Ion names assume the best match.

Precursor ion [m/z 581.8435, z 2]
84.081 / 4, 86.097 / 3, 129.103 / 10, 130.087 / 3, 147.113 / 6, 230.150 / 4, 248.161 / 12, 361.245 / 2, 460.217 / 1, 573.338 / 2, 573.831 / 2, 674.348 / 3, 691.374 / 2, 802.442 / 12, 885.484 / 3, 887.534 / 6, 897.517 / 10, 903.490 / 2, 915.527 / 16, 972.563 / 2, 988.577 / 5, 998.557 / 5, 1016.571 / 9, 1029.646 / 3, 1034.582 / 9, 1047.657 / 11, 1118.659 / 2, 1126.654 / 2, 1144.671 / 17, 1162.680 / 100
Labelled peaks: 84.081 K-17 immonium | 86.097 L/I immonium | 129.103 y1-18 | 130.087 y1-17 | 147.113 y1 | 230.150 y2-18 | 248.161 y2 | 361.245 y3 | 460.217 b4 | 573.338 prec-17^2+ | 674.348 b6 | 802.442 b7 | 887.534 a8 | 897.517 b8-18 | 915.527 b8 | 988.577 a9 | 998.557 b9-18 | 1016.571 b9 | 1029.646 y9-18 | 1047.657 y9 | 1162.680 prec
Matches:
1. DTSRLTKITK (prob. 0.99)
Elemental formula: C49H91N15O17 | Theoretical neutral mass: 1161.6717 Da | Precursor error: +0.6 ppm | Matched intensity: 85% | Backbone bonds with an ion: 6 of 9 | From protein: Eukaryotic translation initiation factor 4 gamma 1 (EIF4G1, Q04637)

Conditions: Sampled organism(s): Homo sapiens. The sample: extract: MHC class I immunoprecipitated peptides. No protease step here; the peptides were measured undigested. Instrument used: orbitrap.